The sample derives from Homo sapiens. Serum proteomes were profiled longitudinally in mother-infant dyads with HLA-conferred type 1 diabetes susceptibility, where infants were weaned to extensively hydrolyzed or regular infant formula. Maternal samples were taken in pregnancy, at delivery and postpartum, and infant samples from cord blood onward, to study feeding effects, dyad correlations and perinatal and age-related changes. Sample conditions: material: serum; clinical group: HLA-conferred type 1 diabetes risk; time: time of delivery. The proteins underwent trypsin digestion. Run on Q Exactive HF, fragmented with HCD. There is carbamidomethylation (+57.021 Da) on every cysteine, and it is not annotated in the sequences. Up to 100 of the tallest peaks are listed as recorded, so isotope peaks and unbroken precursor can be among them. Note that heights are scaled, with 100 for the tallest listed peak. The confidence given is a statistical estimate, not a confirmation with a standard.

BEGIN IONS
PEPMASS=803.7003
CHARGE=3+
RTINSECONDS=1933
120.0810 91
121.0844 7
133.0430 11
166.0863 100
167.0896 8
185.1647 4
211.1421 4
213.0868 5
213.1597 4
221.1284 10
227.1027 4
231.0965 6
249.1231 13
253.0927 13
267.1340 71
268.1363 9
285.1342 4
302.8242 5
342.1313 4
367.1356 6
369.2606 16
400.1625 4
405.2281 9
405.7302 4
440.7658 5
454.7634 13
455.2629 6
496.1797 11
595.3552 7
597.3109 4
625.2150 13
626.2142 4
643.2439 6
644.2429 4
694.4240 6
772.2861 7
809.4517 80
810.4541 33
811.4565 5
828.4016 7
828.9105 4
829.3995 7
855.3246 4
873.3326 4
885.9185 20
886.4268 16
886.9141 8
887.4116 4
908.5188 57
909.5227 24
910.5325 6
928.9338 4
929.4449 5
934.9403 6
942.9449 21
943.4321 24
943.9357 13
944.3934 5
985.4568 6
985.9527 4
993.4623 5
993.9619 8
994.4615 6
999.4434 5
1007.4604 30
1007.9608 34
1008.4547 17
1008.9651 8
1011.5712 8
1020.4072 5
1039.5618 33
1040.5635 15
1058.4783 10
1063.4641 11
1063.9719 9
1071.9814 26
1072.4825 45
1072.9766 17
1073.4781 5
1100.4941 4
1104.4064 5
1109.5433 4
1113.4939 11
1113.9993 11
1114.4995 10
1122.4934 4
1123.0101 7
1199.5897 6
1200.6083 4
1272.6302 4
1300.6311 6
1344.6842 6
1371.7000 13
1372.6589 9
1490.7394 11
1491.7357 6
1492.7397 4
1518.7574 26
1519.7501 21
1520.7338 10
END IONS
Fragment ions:
y1 +F: 166.0863
y2 +T: 267.1340
b2 +LV: 213.1597
b3 +R: 369.2606
b5 +PE: 595.3552
b6 +V: 694.4240
b7 +D: 809.4517
b7++: 405.2281
b8 +V: 908.5188
b8++: 454.7634
b9 +M: 1039.5618
b10 +C: 1199.5897
b11 +T: 1300.6311
b14++ +AFH: 828.4016
b15++ +D: 885.9185
b16++ +N: 942.9449
b17++ +E: 1007.4604
b18++ +E: 1071.9814
y2-H2O: 249.1231
y7-H2O: 873.3326
y8-H2O: 1020.4072
b18-NH3++: 1063.4641
b19-H2O++: 1113.4939
a2: 185.1647
a9: 1011.5712
internal-ET-H2O: 213.0868
internal-PE: 227.1027
internal-ET: 231.0965
internal-HD: 253.0927
internal-FH: 285.1342
internal-HDN: 367.1356
internal-FHD: 400.1625
internal-HDNE: 496.1797
immonium F: 120.0810
immonium C(cam): 133.0430
immonium F M+1: 121.0844
y1 M+1: 167.0896
y2 M+1: 268.1363
b7++ M+1: 405.7302
b8++ M+1: 455.2629
b7 M+1: 810.4541
b7 M+2: 811.4565
b14++ M+1: 828.9105
b15++ M+1: 886.4268
b8 M+1: 909.5227
b8 M+2: 910.5325
b17++ M+1: 1007.9608
b17++ M+2: 1008.4547
b17++ M+3: 1008.9651
b9 M+1: 1040.5635
b18-NH3++ M+1: 1063.9719
b18++ M+1: 1072.4825
b18++ M+2: 1072.9766
b18++ M+3: 1073.4781
b19-H2O++ M+1: 1113.9993
b19-H2O++ M+2: 1114.4995
First choice: LVRPEVDVMCTAFHDNEETF
How sure: near certain
Modifications: only the fixed ones | Formula: C104H157N27O35S2 | Theoretical neutral mass: 2408.0777 Da | Mass error: +0.6 ppm | Share of listed intensity explained: 76% | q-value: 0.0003 | Organism: Homo sapiens | Specificity: one end was not made by the enzyme | Residues whose order the peaks leave open: L1-V2, P4-E5, A12-H14